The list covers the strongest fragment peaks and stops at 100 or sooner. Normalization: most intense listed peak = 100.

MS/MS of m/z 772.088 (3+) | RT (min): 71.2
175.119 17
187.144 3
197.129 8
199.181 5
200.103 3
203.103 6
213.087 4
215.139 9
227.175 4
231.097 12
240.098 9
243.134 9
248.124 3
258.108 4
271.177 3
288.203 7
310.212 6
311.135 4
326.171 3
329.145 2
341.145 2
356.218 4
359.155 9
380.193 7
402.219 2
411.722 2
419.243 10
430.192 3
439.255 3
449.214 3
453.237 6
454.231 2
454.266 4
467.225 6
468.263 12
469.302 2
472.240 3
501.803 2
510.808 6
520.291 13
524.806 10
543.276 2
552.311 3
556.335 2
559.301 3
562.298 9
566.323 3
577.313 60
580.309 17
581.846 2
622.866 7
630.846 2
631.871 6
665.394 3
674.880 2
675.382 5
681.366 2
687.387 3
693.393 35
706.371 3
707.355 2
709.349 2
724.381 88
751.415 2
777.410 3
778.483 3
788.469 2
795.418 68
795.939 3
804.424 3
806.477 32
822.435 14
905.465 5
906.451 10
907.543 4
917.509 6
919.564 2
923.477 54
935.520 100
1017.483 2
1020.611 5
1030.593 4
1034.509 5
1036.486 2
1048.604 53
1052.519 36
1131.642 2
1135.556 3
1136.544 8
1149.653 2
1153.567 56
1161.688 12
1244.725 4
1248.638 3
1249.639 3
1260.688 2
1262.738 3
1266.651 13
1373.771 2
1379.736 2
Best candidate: IEHSLLLEILTEQAFGTMIR (very high)
Observed mass: 2313.242 Da
Order taken from the database: I1-E2
Labelled peaks: y1 = 175.12, y2 = 288.20, y3 = 419.24, y4 = 520.29, y5 = 577.31, y6 = 724.38, y7 = 795.42, y8 = 923.48, y9 = 1052.52, y10 = 1153.57, y11 = 1266.65, y12 = 1379.74, b2 = 243.13, b3 = 380.19, b4 = 467.23, b5 = 580.31, b6 = 693.39, b7 = 806.48, b8 = 935.52, b8^2+ = 468.26, b9 = 1048.60, b9^2+ = 524.81, b10 = 1161.69, b11 = 1262.74, b11^2+ = 631.87, b14^2+ = 795.94, y2-NH3 = 271.18, y3-NH3 = 402.22, y5-H2O = 559.30, y6-H2O = 706.37, y6-NH3 = 707.36, y7-H2O = 777.41, y8-H2O = 905.47, y8-NH3 = 906.45, y8-H2O^2+ = 453.24, y9-H2O = 1034.51, y10-H2O = 1135.56, y10-NH3 = 1136.54, y11-H2O = 1248.64, y12-H2O^2+ = 681.37, b4-H2O = 449.21, b5-H2O = 562.30, b6-H2O = 675.38, b7-H2O = 788.47, b8-H2O = 917.51, b9-H2O = 1030.59, b11-H2O = 1244.73, b11-H2O^2+ = 622.87, b12-H2O = 1373.77, b12-H2O^2+ = 687.39, b13-H2O^2+ = 751.42, a2 = 215.14, a5 = 552.31, a6 = 665.39, a7 = 778.48, a9 = 1020.61, int(LL-CO) = 199.18, int(QA) = 200.10, int(TE-CO) = 203.10, int(TE-H2O) = 213.09, int(LL) = 227.18, int(TE) = 231.10, int(EQ-H2O) = 240.10, int(EQ) = 258.11, int(EQA-H2O) = 311.14, int(EQA) = 329.15, int(TEQ-H2O) = 341.15, int(LLE) = 356.22, int(TEQ) = 359.16, int(TEQA) = 430.19, int(LLLE) = 469.30, int(LTEQ) = 472.24, y11-H2O iso1 = 1249.64

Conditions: The sample derives from Cupriavidus necator H16. Recorded for this sample: strain: H16 (DSM 428); genome: GCA_000009285.2; material: whole cells; setting: chemostat steady state; medium: minimal medium, ammonium limitation (fructose carbon source); dilution rate: 0.20 per hour. Protease: trypsin. The peptide ions were fragmented by HCD; the mass spectrometer was Q Exactive HF.